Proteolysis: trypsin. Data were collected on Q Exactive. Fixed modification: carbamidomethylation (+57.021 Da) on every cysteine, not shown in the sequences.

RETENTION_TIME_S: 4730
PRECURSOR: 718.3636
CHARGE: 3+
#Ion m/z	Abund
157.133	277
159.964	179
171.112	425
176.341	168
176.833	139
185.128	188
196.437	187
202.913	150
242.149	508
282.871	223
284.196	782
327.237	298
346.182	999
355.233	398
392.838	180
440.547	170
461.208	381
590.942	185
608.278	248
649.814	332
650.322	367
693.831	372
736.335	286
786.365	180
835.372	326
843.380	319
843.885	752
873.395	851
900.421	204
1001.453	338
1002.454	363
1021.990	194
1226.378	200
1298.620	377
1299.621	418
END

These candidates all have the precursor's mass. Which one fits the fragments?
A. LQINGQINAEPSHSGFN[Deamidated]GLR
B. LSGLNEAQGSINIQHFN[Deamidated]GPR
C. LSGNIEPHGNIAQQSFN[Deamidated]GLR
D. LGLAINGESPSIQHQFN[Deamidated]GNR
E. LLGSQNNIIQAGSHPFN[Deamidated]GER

Option D: LGLAINGESPSIQHQFN[Deamidated]GNR. How many b and y ions match? 3 for A, 0 for B, 0 for C, 13 for D and 2 for E.

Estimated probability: 98%
Ions assigned: 346.182 [y3] | 461.208 [y4] | 608.278 [y5] | 736.335 [y6] | 873.395 [y7] | 1001.453 [y8] | 1298.620 [y11] | 649.814 [y11++] | 786.365 [y14++] | 843.380 [y15++] | 171.112 [b2] | 284.196 [b3] | 355.233 [b4] | 327.237 [a4] | 157.133 [internal-LA-CO] | 185.128 [internal-LA] | 242.149 [internal-IQ] | 650.322 [y11++ iso1] | 1002.454 [y8 iso1] | 1299.621 [y11 iso1]